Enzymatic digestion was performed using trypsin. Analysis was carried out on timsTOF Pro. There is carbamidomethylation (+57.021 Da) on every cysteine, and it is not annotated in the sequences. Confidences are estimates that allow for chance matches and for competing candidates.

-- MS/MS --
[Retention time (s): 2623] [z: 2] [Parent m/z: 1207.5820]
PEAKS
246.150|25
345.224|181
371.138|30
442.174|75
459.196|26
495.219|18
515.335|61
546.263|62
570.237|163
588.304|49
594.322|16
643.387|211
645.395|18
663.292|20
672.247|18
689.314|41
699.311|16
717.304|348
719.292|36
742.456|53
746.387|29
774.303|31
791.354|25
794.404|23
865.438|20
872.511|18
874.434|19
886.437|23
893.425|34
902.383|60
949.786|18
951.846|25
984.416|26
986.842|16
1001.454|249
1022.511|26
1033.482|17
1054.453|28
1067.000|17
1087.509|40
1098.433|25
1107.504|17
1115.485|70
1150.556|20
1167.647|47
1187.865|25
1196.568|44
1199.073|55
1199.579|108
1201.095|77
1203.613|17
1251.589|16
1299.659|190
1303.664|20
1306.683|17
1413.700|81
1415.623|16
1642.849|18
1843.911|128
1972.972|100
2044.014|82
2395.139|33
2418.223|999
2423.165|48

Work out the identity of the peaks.
y3 +VAR at 345.224, y5 +GI at 515.335, y6 +Q at 643.387, y7 +V at 742.456, y12 at 1299.659, y13 +N at 1413.700, y18 at 1972.972, y19 +A at 2044.014, y19²⁺ at 1022.511, b3 +[-17.0265]-QQM at 371.138, b4 +A at 442.174, b5 +Q at 570.237, b6 +F at 717.304, b8 +GQ at 902.383, b9 +V at 1001.454, b10 +N at 1115.485, b9-NH3 at 984.416, precursor-NH3²⁺ at 1199.073, precursor-NH3²⁺ iso1 at 1199.579

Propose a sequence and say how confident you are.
{"[-17.0265]-QQMAQFGQVNPSDEEVQGIVAR": "almost certain"}